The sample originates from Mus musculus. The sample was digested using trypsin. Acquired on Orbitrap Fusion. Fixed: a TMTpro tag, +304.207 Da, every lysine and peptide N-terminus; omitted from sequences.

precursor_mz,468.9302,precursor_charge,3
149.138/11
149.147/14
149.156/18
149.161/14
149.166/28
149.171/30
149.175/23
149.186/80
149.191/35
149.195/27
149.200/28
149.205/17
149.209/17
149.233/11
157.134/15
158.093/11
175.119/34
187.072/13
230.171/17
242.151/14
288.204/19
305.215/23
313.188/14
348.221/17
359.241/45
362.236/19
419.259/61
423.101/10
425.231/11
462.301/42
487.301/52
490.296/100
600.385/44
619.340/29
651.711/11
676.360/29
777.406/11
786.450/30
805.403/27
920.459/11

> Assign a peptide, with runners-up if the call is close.
GGAEGELQALR
Chance of being right: 99%

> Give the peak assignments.
490.30 b3+, 419.26 b2+, 487.30 y4+, 359.24 y3+, 600.39 y5+, 462.30 a3+, 175.12 y1+, 786.45 y7+, 619.34 b4+, 676.36 b5+, 805.40 b6+, 305.22 tag ion, 362.24 b1+, 288.20 y2+, 242.15 int. LQ, 313.19 int. LQA, 187.07 int. EG, 777.41 a6+, 158.09 y1-NH3+

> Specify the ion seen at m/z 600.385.
mz=600.385; ion=y5+; description=the last 5 residues (LQALR), charge 1+

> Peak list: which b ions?
b1, b2, b3, b4, b5 and b6.

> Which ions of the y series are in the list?
y1, y2, y3, y4, y5 and y7.

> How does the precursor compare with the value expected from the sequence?
m/z calculated: 468.9304. Resulting error: -0.4 ppm.